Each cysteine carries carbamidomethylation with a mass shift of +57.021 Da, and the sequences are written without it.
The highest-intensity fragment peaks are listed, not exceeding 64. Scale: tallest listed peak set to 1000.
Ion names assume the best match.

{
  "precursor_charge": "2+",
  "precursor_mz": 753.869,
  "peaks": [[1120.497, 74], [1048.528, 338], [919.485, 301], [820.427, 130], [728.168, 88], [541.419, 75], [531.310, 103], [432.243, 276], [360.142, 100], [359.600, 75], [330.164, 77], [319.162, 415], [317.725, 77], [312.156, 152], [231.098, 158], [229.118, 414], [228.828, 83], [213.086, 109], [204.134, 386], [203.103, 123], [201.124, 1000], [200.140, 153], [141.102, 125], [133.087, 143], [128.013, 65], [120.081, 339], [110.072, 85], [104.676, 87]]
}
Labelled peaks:
mz,ion
204.13,y_2 +GK
319.16,y_3 +D
432.24,y_4 +L
531.31,y_5 +V
820.43,y_7 +W(+31.99)A
919.49,y_8 +V
1048.53,y_9 +E
229.12,b_2 +DL
330.16,b_3 +T
312.16,b_3-H2O
201.12,a_2
203.10,internal TE-CO
213.09,internal TE-H2O
231.10,internal TE
360.14,internal TEE
Proposed sequence: DLTEEVW(+31.99)AVLDGK
Certainty: 90%
Chemical formula: C66H103N15O25; Matched intensity: 74%; Cleavages seen: 9 of 12; Neutral mass: 1505.723 Da

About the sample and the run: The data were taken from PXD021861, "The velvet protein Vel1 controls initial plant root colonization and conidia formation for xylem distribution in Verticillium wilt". Sample from Verticillium dahliae JR2. Recorded for this sample: strain: JR2; material: mycelium; medium: potato dextrose medium; time: 72 h growth; extract: GFP-Trap affinity pull-down. Peptides were produced with trypsin as the protease. The mass spectrometer used for acquisition was Q Exactive HF. Charge deconvolution was applied to those fragments whose charge was readable.